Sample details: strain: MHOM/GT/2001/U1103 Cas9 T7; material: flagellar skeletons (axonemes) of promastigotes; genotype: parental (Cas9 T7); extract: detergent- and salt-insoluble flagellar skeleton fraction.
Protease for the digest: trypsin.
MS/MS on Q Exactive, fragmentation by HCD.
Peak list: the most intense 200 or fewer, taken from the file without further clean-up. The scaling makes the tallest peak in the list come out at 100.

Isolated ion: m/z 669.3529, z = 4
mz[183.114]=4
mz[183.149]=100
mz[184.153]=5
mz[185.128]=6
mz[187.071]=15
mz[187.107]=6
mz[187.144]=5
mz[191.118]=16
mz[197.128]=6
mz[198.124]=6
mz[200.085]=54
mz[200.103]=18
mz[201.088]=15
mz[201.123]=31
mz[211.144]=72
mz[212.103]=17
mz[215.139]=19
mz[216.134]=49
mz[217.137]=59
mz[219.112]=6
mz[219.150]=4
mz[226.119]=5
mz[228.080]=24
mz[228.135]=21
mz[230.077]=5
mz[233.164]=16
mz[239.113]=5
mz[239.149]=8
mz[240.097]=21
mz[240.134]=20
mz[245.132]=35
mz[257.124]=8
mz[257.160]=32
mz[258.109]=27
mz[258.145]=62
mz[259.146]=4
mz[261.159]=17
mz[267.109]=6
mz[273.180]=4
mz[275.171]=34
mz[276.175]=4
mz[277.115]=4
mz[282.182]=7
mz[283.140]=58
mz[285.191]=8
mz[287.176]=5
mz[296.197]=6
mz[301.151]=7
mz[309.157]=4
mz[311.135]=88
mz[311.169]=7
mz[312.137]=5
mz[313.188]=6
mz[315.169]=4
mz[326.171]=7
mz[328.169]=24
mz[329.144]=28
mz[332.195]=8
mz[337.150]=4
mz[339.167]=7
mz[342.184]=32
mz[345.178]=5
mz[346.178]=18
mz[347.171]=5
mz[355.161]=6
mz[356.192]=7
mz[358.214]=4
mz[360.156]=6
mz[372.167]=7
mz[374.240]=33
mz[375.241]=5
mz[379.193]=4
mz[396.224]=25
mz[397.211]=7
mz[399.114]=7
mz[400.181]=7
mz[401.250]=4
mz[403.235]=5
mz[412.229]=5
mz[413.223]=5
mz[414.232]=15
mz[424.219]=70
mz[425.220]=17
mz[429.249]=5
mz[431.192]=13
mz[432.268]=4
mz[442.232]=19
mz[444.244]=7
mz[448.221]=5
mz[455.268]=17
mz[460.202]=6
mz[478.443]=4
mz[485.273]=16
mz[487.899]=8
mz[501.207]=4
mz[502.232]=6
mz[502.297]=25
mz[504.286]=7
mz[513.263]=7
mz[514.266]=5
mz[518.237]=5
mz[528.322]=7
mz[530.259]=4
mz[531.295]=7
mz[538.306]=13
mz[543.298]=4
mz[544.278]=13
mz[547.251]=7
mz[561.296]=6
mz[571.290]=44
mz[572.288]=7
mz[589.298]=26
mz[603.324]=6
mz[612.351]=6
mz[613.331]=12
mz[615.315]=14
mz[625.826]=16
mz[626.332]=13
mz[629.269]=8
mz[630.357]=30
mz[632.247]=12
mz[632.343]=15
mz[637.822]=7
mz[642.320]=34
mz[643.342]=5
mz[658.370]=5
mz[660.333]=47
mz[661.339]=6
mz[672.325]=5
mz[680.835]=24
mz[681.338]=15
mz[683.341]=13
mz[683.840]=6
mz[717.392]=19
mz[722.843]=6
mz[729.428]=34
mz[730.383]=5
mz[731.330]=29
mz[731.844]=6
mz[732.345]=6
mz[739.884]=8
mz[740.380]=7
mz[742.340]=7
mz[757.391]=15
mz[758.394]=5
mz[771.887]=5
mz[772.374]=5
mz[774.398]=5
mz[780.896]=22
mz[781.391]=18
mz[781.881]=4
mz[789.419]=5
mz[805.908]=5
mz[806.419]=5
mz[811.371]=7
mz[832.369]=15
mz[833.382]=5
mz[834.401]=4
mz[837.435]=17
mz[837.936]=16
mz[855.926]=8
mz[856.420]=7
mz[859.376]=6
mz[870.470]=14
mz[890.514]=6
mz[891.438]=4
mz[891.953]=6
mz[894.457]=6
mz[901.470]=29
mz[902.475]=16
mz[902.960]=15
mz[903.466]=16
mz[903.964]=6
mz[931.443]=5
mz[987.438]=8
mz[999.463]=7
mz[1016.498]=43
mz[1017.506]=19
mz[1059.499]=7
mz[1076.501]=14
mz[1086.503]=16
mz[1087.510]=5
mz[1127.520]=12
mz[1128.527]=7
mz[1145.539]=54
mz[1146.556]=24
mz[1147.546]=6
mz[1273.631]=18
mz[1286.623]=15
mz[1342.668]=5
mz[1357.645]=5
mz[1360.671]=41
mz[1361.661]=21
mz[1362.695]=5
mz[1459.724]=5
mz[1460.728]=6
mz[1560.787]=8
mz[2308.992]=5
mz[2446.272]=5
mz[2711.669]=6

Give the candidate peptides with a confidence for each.
EGAALFAPIMLTVSKEDGDVQQVQK (99%)

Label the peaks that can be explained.
275.171: y2, 374.240: y3, 502.297: y4, 630.357: y5, 729.428: y6, 901.470: y8, 1016.498: y9, 1145.539: y10, 1273.631: y11, 1360.671: y12, 680.835: y12(2+), 1459.724: y13, 730.383: y13(2+), 1560.787: y14, 780.896: y14(2+), 837.435: y15(2+), 902.960: y16(2+), 806.419: y22(3+), 187.071: b2, 258.109: b3, 329.144: b4, 442.232: b5, 589.298: b6, 660.333: b7, 757.391: b8, 870.470: b9, 257.160: y2-H2O, 258.145: y2-NH3, 485.273: y4-NH3, 613.331: y5-NH3, 999.463: y9-NH3, 1127.520: y10-H2O, 1342.668: y12-H2O, 672.325: y12-NH3(2+), 771.887: y14-H2O(2+), 772.374: y14-NH3(2+), 894.457: y16-NH3(2+), 240.097: b3-H2O, 311.135: b4-H2O, 424.219: b5-H2O, 571.290: b6-H2O, 642.320: b7-H2O, 301.151: a4, 414.232: a5, 632.343: a7, 183.114: int. TV-H2O, 183.149: int. PI-CO, 185.128: int. AL, 187.107: int. VS, 187.144: int. LT-CO, 191.118: int. FA-CO, 197.128: int. LT-H2O, 198.124: int. SK-H2O, 200.103: int. GAA, 201.123: int. TV, 211.144: int. PI, 215.139: int. LT, 216.134: int. SK, 217.137: int. IM-CO, 219.112: int. FA, 228.135: int. VQ, 233.164: int. LF-CO, 245.132: int. IM, 257.124: int. QQ, 261.159: int. LF, 282.182: int. API, 313.188: int. GAAL, 328.169: int. MLT-H2O, 332.195: int. ALF, 342.184: int. PIM, 345.178: int. SKE, 346.178: int. MLT, 356.192: int. VQQ, 358.214: int. IML, 400.181: int. GDVQ, 403.235: int. AALF, 413.223: int. APIM, 429.249: int. LFAP, 444.244: int. VSKE, 455.268: int. PIML, 460.202: int. SKED, 184.153: int. PI-CO+i, 259.146: y2-NH3+i, 276.175: y2+i, 312.137: b4-H2O+i, 375.241: y3+i, 425.220: b5-H2O+i, 572.288: b6-H2O+i, 661.339: b7+i, 681.338: y12(2+)+i, 758.394: b8+i, 781.391: y14(2+)+i, 837.936: y15(2+)+i, 902.475: y8+i, 903.466: y16(2+)+i, 903.964: y16(2+)+2i, 1017.506: y9+i, 1128.527: y10-H2O+i, 1460.728: y13+i

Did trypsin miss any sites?
1, on the C-terminal side of K15.